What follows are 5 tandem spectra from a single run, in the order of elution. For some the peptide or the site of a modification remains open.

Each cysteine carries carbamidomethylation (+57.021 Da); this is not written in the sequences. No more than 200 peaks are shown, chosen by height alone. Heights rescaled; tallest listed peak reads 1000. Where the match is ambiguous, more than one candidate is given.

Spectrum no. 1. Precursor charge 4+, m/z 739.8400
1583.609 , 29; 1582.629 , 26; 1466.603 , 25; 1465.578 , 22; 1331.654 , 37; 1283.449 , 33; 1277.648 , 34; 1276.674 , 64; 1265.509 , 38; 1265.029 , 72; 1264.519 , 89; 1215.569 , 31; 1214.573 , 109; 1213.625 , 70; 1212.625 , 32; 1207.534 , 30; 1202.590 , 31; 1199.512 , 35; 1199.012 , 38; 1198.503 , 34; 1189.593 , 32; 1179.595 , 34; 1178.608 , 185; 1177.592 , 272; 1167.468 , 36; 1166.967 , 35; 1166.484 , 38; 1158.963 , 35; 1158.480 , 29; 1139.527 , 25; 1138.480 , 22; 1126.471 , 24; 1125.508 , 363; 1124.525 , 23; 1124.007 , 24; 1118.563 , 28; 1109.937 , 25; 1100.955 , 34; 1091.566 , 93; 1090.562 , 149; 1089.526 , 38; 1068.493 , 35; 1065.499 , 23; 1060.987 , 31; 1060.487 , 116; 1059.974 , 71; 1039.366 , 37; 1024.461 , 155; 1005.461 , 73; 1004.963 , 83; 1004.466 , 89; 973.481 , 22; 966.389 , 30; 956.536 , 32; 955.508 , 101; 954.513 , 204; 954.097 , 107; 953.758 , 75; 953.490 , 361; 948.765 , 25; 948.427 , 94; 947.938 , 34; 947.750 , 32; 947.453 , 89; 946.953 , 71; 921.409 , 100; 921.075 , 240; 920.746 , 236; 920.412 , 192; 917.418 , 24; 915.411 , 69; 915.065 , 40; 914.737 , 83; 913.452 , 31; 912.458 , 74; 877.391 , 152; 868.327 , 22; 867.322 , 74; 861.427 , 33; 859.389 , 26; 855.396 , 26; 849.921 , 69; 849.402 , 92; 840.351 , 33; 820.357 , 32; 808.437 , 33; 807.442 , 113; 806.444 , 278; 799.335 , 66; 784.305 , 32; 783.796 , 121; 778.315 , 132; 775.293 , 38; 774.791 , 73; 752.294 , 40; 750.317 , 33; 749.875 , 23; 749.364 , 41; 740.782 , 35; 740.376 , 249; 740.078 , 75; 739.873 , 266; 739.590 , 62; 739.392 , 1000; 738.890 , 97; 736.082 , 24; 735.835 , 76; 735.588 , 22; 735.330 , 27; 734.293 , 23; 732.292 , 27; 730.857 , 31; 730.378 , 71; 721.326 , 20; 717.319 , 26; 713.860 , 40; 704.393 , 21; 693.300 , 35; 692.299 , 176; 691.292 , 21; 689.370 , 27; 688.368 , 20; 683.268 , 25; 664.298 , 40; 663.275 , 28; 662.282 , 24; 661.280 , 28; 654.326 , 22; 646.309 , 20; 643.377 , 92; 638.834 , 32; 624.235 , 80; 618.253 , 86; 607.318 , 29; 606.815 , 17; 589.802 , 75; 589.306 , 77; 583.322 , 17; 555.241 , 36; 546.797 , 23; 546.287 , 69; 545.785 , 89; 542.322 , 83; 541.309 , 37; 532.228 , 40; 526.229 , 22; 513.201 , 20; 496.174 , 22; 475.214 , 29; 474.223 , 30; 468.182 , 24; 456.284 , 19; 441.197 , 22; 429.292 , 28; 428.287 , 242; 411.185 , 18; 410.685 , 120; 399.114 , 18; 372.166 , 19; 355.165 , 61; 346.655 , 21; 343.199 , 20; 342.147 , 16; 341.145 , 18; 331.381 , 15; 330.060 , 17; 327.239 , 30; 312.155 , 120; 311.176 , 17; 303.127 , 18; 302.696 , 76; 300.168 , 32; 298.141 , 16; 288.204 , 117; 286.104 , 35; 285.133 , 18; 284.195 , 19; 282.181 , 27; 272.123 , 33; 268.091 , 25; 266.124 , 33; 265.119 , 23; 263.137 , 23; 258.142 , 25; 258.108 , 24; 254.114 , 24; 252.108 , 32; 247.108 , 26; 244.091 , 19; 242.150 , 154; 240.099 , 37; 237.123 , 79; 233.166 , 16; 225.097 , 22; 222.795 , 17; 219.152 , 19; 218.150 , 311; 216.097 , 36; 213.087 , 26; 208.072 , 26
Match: PVDENHQQDGDEDSLVSHFYTNPIAK picked at isotope +1 (0.90)
Bonds covered: 19 of 25; Protein: Nuclear pore complex protein Nup98-Nup96 (NUP98, P52948); Position in protein: 640-665; Taxon: Homo sapiens; Order not fixed by the main ion series: P1-V2, G10-D11, E12-S14, P23-I24, A25-K26
Peak assignments:
mz,ion
216.097,internal-TN
218.150,y(2)
219.152,y(2) iso1
225.097,internal-SH
237.123,internal-YT-CO
244.091,internal-EN
247.108,internal-YT-H2O
252.108,internal-NH
265.119,internal-YT
266.124,internal-HQ
282.181,internal-PIA
285.133,internal-HF
312.155,b(3)
346.655,b(6)^2
372.166,internal-SHF
410.685,b(7)^2
411.185,b(7)^2 iso1
428.287,y(4)
429.292,y(4) iso1
441.197,b(4)
526.229,internal-FYTN
532.228,b(9)^2
542.322,y(5)
545.785,y(9)^2
546.287,y(9)^2 iso1
555.241,b(5)
589.306,y(10)^2
618.253,b(11)^2
638.834,y(11)^2
643.377,y(6)
692.299,b(6)
693.300,b(6) iso1
717.319,b(19)^3
730.378,y(13)-NH3^2
735.330,prec-NH3^4
739.590,prec^4
774.791,b(14)-H2O^2
775.293,b(14)-H2O^2 iso1
783.796,b(14)^2
806.444,y(7)
807.442,y(7) iso1
820.357,b(7)
840.351,b(15)^2
920.412,y(24)^3
920.746,y(24)^3 iso1
921.075,y(24)^3 iso2
921.409,y(24)^3 iso3
946.953,y(17)^2
947.453,y(17)^2 iso1
948.427,b(8)
953.490,y(8)
1004.466,y(18)^2
1004.963,y(18)^2 iso1
1005.461,y(18)^2 iso2
1059.974,y(19)-NH3^2
1068.493,y(19)^2
1090.562,y(9)
1091.566,y(9) iso1
1124.007,y(20)-NH3^2
1177.592,y(10)
1198.503,b(21)-H2O^2
1199.012,b(21)-H2O^2 iso1
1199.512,b(21)-H2O^2 iso2
1207.534,b(21)^2
1264.519,b(22)^2
1265.029,b(22)^2 iso1
1276.674,y(11)

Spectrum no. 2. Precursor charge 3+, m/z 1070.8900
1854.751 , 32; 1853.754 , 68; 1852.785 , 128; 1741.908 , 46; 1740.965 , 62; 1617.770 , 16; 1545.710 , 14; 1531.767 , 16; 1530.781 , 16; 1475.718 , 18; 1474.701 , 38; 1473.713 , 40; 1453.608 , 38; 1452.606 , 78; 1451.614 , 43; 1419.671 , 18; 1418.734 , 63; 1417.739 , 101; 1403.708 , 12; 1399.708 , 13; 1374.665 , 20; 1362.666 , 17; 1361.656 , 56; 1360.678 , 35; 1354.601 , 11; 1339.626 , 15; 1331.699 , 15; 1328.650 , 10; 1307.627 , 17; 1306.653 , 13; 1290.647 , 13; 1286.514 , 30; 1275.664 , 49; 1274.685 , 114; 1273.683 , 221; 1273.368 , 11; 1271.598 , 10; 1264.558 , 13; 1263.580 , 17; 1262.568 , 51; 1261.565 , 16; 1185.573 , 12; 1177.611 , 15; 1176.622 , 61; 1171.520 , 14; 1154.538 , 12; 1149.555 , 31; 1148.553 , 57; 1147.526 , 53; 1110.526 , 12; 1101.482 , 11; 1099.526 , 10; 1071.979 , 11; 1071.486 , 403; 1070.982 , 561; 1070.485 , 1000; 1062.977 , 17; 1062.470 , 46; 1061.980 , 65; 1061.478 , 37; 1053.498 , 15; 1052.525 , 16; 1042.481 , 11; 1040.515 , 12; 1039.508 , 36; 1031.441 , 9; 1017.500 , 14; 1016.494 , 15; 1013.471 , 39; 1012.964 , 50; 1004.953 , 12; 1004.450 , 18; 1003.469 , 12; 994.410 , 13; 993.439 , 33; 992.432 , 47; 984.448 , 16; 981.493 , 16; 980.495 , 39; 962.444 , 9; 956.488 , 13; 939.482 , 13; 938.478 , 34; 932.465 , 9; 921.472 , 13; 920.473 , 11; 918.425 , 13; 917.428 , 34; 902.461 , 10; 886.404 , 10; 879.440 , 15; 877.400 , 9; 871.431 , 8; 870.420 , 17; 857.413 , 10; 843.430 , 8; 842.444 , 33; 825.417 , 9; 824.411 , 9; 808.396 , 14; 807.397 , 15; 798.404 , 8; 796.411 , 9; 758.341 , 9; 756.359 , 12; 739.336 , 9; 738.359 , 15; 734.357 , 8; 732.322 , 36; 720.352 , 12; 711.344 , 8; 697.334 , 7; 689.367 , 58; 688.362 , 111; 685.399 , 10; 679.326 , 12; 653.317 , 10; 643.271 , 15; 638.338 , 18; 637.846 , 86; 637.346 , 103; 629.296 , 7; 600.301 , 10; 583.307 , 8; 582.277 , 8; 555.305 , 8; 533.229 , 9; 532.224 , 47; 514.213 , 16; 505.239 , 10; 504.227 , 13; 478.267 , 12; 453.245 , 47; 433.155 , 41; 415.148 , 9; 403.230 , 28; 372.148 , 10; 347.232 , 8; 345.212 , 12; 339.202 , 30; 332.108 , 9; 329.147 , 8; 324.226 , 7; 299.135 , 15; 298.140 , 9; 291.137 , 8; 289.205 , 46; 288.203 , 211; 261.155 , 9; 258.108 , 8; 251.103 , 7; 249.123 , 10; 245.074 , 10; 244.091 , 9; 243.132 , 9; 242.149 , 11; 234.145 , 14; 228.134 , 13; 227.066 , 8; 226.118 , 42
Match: TSEDVPQINPSTSLPLIGSPPVTSSQVMLSK picked at isotope +1 (0.80); alternatively TSEDVPQIN[+0.9840]PSTSLPLIGSPPVTSSQVMLSK (0.10)
Deamidation and a 13C precursor both add about 1 Da.
Protein: Zinc finger protein 280C (ZNF280C, Q8ND82); Position in protein: 191-221; Taxon: Homo sapiens
Peak assignments (best match):
mz,ion
234.145,y(2)
299.135,internal-NPS
324.226,internal-LPL
332.108,internal-SED
339.202,internal-PQI
347.232,y(3)
415.148,b(4)-H2O
433.155,b(4)
453.245,internal-PQIN
478.267,y(4)
504.227,a(5)
514.213,b(5)-H2O
532.224,b(5)
533.229,b(5) iso1
583.307,internal-PSTSLP
600.301,internal-PVTSSQ
637.346,y(12)^2
637.846,y(12)^2 iso1
688.362,y(6)-NH3
689.367,y(6)-NH3 iso1
739.336,b(7)-H2O
870.420,b(8)
871.431,b(8) iso1
980.495,y(9)
981.493,y(9) iso1
984.448,b(9)
1176.622,y(11)
1273.683,y(12)
1274.685,y(12) iso1
1339.626,b(13)-NH3
1399.708,y(14)-H2O
1417.739,y(14)
1418.734,y(14) iso1
1740.965,y(17)

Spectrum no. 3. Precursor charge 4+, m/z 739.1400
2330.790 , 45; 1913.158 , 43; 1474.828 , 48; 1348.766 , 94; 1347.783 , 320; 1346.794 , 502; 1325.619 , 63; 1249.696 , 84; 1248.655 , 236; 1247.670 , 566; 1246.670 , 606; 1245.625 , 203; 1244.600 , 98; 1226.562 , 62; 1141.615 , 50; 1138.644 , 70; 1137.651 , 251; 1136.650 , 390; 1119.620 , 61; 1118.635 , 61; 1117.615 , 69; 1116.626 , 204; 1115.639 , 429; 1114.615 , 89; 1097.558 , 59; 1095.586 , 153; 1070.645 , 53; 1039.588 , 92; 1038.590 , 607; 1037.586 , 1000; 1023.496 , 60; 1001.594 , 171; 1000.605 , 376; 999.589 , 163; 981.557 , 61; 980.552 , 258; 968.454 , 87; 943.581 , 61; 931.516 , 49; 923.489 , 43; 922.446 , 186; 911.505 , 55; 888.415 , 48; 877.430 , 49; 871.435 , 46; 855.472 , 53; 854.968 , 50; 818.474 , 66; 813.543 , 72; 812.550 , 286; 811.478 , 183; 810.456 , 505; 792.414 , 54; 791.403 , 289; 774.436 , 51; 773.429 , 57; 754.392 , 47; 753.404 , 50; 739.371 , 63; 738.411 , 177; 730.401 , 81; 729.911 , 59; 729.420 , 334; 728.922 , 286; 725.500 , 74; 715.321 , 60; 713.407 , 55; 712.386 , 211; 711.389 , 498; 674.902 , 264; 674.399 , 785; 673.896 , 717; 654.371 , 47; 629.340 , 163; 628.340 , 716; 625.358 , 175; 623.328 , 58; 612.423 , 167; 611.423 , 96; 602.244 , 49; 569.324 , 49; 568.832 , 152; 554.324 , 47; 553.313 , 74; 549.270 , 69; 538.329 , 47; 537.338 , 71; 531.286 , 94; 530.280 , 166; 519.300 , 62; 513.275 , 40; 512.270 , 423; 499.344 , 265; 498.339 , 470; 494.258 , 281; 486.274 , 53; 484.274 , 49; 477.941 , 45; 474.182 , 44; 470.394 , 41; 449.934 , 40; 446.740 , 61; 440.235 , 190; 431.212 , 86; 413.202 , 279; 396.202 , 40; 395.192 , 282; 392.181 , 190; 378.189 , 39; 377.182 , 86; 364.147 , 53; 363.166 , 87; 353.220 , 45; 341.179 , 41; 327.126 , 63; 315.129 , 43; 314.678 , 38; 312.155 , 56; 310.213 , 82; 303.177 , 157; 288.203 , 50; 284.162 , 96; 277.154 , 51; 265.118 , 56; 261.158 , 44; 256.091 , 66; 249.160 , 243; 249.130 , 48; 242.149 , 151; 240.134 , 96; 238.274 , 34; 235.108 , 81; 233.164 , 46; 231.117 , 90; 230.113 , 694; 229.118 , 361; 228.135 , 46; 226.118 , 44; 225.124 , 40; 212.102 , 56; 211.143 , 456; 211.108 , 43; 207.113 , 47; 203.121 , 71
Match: EVTTVLQADSAEYAQPLVGGIVGTLHQR picked at isotope +1 (0.85); alternatively none of these (0.15)
Bonds covered: 15 of 27; Protein: Discoidin, CUB and LCCL domain-containing protein 2 (DCBLD2, Q96PD2); Position in protein: 609-636; Taxon: Homo sapiens; Order not fixed by the main ion series: E1-V2, L6-E12, Y13-A14, P16-L17, G20-I21, Q27-R28
Peak assignments:
mz,ion
211.108,b(2)-H2O
228.135,internal-GGI
229.118,b(2)
303.177,y(2)
310.213,internal-PLV
312.155,b(3)-H2O
315.129,internal-QAD
363.166,internal-YAQ
364.147,internal-AEY
413.202,b(4)-H2O
431.212,b(4)
440.235,y(3)
512.270,b(5)-H2O
513.275,b(5)-H2O iso1
519.300,y(10)^2
530.280,b(5)
531.286,b(5) iso1
537.338,internal-PLVGGI
553.313,y(4)
568.832,y(11)^2
625.358,b(6)-H2O
654.371,y(5)
673.896,y(13)^2
674.399,y(13)^2 iso1
674.902,y(13)^2 iso2
711.389,y(6)
728.922,y(14)-H2O^2
729.420,y(14)-NH3^2
753.404,b(7)-H2O
754.392,b(7)-NH3
810.456,y(7)
854.968,y(16)^2
855.472,y(16)^2 iso1
980.552,y(9)
981.557,y(9) iso1
1037.586,y(10)
1038.590,y(10) iso1
1039.588,y(10) iso2
1097.558,b(11)-H2O
1118.635,y(11)-H2O
1119.620,y(11)-NH3
1136.650,y(11)
1137.651,y(11) iso1
1244.600,b(12)
1346.794,y(13)
1474.828,y(14)

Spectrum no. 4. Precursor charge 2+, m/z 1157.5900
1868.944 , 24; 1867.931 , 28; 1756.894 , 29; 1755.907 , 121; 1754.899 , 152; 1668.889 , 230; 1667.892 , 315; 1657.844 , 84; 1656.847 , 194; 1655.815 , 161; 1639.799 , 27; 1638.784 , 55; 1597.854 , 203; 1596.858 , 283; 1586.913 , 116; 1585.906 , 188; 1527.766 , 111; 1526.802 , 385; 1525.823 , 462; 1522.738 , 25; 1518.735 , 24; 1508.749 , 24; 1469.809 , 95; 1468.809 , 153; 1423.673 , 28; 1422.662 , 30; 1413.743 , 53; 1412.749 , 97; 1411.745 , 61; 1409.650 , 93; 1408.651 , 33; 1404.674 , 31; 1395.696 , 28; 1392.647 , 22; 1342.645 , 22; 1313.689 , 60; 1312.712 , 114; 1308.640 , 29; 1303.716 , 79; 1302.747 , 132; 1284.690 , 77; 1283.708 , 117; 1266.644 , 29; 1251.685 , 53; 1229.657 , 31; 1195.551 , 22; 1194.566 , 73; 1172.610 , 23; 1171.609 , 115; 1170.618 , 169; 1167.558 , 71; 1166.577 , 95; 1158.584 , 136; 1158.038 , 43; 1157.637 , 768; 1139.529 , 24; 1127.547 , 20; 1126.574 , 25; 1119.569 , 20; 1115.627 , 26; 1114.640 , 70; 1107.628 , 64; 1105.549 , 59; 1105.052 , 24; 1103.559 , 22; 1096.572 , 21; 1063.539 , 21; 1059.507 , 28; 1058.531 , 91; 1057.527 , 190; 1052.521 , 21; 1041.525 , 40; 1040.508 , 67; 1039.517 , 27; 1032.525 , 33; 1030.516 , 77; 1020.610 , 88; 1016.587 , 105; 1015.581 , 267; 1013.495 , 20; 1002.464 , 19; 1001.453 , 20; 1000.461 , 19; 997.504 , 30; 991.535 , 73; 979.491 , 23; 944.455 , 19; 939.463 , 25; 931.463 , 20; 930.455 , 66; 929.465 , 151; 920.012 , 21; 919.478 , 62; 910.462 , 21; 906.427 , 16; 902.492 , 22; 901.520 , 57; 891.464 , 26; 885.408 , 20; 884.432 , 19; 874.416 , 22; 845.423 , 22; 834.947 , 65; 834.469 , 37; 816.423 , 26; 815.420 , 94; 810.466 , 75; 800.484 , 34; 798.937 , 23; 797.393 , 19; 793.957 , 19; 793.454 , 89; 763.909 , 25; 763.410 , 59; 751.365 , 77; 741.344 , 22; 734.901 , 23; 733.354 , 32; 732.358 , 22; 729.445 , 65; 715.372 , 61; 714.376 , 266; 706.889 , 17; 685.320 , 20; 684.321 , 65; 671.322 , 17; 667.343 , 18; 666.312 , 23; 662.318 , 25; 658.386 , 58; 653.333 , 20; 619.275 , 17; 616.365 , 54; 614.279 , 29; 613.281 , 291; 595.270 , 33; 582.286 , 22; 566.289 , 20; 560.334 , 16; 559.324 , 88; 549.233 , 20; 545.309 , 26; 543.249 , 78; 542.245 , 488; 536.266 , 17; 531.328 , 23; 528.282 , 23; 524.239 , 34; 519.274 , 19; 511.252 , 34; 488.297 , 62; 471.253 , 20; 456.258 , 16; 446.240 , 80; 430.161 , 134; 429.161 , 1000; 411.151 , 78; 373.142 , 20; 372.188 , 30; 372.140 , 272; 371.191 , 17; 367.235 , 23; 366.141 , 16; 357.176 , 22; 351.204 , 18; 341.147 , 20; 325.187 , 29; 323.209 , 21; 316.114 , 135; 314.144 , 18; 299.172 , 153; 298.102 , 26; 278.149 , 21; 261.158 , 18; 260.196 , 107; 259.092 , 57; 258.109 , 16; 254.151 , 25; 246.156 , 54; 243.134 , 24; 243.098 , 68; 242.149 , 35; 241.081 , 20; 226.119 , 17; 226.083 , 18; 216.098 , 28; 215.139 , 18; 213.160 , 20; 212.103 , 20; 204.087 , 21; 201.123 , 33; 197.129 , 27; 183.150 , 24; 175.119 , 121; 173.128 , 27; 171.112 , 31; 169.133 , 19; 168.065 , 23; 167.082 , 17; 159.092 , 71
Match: GIQFLVENELLQNTPEEIAR picked at isotope +1 (0.90)
Bonds covered: 15 of 19; Protein: Cytohesin-2 (CYTH2, Q99418); Position in protein: 79-98; Taxon: Homo sapiens; Order not fixed by the main ion series: G1-I2, P15-I18
Peak assignments:
mz,ion
171.112,b(2)
175.119,y(1)
246.156,y(2)
299.172,b(3)
357.176,internal-NEL
446.240,b(4)
471.253,y(4)-NH3
531.328,a(5)
559.324,b(5)
658.386,b(6)
714.376,y(6)
815.420,y(7)
816.423,y(7) iso1
929.465,y(8)
1013.495,b(9)-NH3
1030.516,b(9)
1039.517,y(9)-H2O
1040.508,y(9)-NH3
1057.527,y(9)
1058.531,y(9) iso1
1063.539,y(18)-NH3^2
1126.574,b(10)-NH3
1170.618,y(10)
1266.644,y(11)-NH3
1283.708,y(11)
1395.696,y(12)-NH3
1412.749,y(12)
1413.743,y(12) iso1
1508.749,y(13)-H2O
1526.802,y(13)
1638.784,y(14)-NH3
1639.799,y(14)-NH3 iso1
1655.815,y(14)
1754.899,y(15)
1755.907,y(15) iso1

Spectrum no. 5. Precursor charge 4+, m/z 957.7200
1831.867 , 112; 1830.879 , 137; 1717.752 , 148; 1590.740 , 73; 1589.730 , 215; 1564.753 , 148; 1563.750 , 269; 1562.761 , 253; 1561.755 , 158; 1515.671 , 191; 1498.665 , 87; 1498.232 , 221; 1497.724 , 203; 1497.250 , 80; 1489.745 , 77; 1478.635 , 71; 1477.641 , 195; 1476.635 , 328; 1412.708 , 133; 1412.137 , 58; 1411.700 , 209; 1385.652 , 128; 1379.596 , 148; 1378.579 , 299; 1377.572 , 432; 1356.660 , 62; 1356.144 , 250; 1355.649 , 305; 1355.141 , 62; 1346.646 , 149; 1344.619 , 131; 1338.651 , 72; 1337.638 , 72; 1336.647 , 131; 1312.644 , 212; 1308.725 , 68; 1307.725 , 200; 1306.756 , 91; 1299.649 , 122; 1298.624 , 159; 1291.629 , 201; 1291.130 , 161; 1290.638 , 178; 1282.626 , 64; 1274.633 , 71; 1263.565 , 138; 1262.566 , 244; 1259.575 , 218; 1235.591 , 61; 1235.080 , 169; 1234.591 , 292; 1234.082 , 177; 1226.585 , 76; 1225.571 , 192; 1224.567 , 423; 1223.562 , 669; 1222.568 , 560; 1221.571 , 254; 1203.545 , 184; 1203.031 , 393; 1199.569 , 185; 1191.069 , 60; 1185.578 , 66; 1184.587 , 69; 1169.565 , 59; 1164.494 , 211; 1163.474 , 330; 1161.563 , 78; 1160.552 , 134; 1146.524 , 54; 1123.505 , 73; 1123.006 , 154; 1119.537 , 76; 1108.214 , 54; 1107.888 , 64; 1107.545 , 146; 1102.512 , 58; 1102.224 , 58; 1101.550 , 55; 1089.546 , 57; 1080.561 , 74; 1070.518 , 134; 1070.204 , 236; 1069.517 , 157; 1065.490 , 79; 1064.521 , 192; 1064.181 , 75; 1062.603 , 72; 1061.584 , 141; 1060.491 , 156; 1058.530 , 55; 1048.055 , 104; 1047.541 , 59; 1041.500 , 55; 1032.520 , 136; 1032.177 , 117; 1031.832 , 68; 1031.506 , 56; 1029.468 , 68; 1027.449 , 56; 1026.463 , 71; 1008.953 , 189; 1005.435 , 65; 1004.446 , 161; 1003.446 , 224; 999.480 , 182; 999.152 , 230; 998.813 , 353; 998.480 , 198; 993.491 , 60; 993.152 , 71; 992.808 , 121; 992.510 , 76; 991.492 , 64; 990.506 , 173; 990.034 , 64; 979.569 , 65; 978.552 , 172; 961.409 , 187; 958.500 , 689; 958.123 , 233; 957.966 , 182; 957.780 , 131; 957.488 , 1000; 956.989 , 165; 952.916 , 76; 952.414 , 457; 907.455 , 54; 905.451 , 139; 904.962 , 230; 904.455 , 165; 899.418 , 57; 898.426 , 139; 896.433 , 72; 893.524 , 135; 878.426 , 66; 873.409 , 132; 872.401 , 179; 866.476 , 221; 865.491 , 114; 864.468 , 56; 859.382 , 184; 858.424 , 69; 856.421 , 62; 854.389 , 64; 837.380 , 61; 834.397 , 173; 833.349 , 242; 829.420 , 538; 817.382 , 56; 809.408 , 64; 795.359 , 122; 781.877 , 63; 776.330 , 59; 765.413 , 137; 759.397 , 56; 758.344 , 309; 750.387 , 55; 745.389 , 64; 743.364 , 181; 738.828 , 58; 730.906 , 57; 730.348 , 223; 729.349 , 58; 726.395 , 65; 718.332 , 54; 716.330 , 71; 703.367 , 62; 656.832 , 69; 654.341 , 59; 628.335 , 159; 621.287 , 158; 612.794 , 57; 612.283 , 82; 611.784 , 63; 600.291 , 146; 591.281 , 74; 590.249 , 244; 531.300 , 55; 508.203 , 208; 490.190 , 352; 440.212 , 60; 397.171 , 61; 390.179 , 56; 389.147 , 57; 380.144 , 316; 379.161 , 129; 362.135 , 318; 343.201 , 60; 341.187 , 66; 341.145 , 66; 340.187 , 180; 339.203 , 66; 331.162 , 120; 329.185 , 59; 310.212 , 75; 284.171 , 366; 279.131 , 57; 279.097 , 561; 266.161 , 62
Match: DYTQINVGNLELSANHNILQIVDVCMESEKDHK picked at isotope +1 (0.55); alternatively DYTQINVGN[+0.9840]LELSANHNILQIVDVCMESEKDHK (0.25); alternatively none of these (0.20)
Peak assignments (best match):
mz,ion
266.161,y(2)-H2O
279.097,b(2)
284.171,y(2)
362.135,b(3)-H2O
380.144,b(3)
490.190,b(4)-H2O
508.203,b(4)
621.287,b(5)
738.828,y(12)^2
743.364,y(6)
795.359,y(13)^2
817.382,b(7)-NH3
834.397,b(7)
854.389,y(7)-H2O
859.382,y(14)^2
872.401,y(7)
873.409,y(7) iso1
998.480,y(26)^3
998.813,y(26)^3 iso1
999.152,y(26)^3 iso2
999.480,y(26)^3 iso3
1003.446,y(8)
1004.446,y(8) iso1
1031.506,y(27)^3
1031.832,y(27)^3 iso1
1069.517,y(28)^3
1119.537,b(20)^2
1146.524,y(19)-NH3^2
1163.474,y(9)
1234.082,y(21)^2
1234.591,y(21)^2 iso1
1262.566,y(10)
1263.565,y(10) iso1
1274.633,b(23)-NH3^2
1290.638,y(22)^2
1291.130,y(22)^2 iso1
1291.629,y(22)^2 iso2
1346.646,y(23)-NH3^2
1355.141,y(23)^2
1355.649,y(23)^2 iso1
1356.144,y(23)^2 iso2
1377.572,y(11)
1378.579,y(11) iso1
1411.700,y(24)^2
1476.635,y(12)
1477.641,y(12) iso1
1478.635,y(12) iso2
1589.730,y(13)
1590.740,y(13) iso1
1717.752,y(14)
1830.879,y(15)
1831.867,y(15) iso1

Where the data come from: The sample was taken from Homo sapiens. Sample details: strain: OVISE; material: cultured cells; genotype: ARID1A mutant with tet-inducible wild-type ARID1A; treatment: vehicle (DMSO); time: 96 h; medium: RPMI 1640 with 10% fetal calf serum. For digestion, trypsin was used. Which fragmentation method? HCD.